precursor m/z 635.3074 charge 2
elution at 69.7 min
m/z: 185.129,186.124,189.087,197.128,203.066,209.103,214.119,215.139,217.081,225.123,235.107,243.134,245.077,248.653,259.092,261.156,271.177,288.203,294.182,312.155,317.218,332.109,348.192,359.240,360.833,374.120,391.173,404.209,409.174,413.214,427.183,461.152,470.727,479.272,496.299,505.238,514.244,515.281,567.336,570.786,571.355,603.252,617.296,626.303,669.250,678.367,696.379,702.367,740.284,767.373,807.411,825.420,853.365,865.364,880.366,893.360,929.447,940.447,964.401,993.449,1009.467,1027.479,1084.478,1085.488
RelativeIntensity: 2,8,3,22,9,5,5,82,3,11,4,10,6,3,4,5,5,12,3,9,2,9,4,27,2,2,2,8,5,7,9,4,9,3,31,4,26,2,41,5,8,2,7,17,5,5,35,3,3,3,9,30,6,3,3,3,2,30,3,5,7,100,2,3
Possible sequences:
  ELSDEEAHAIR	0.99
Mods: none | Monoisotopic mass: 1268.5997 Da | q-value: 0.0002 | From protein: Small ribosomal subunit protein uS13 (rpsM, Q8KAJ5) | Cleavage: one end was not made by the enzyme | Order not shown by the fragments: I10-R11
Peak labels: y2 (288.20); y3 (359.24); y4 (496.30); y5 (567.34); y6 (696.38); y7 (825.42); y7^2 (413.21); y8 (940.45); y8^2 (470.73); y9 (1027.48); y9^2 (514.24); y10^2 (570.79); b2 (243.13); y2-17 (271.18); y4-17 (479.27); y6-18 (678.37); y7-18 (807.41); y7-18^2 (404.21); y9-18 (1009.47); y9-18^2 (505.24); b2-18 (225.12); b3-18 (312.16); b4-18 (427.18); b8-18 (893.36); b9-18 (964.40); a2 (215.14); precursor-18^2 (626.30); AI internal (185.13); SD internal (203.07); AH internal (209.10); DE-28 internal (217.08); DE internal (245.08); EE internal (259.09); SDE internal (332.11); DEE internal (374.12); SDEE internal (461.15)

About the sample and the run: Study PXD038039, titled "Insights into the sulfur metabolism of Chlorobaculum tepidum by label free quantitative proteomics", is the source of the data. The sample comes from Chlorobaculum tepidum TLS. Experimental condition: material: whole cell lysate; time: 40 hours post incubation. The sample was digested using trypsin. Fragment ions were generated by HCD.